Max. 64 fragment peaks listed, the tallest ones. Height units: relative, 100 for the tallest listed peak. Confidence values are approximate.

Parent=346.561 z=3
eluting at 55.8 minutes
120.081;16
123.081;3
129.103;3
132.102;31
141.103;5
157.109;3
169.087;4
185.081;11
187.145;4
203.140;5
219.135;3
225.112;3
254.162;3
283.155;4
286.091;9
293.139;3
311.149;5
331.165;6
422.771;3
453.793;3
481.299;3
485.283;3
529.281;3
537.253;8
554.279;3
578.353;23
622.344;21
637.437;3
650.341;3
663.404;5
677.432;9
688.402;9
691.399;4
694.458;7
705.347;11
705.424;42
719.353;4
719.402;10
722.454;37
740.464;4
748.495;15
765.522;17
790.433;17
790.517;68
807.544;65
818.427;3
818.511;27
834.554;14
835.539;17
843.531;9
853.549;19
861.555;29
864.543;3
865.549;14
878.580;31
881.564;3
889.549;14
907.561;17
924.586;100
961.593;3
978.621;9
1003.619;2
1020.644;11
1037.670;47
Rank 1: RPRRVGIAL [99%]
Monoisotopic mass: 1036.6618 Da | Explained intensity: 34% | Backbone bonds with an ion: 5 of 8 | Residues whose order the peaks leave open: R3-G6
Fragment ions:
132.102,y1
203.140,y2
881.564,y8
254.162,b2
722.454,b6
835.539,b7
453.793,b8(2+)
864.543,y8-NH3
705.424,b6-NH3
818.511,b7-NH3
889.549,b8-NH3
694.458,a6
807.544,a7
1037.670,prec

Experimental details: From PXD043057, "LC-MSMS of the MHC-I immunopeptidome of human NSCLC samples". Origin (species): Homo sapiens. Sample details: material: lung tumor tissue; clinical group: non-small cell lung carcinoma; extract: MHC class I immunoprecipitation (W6/32), eluted peptides. The peptides were measured without protease digestion. Acquisition instrument: orbitrap.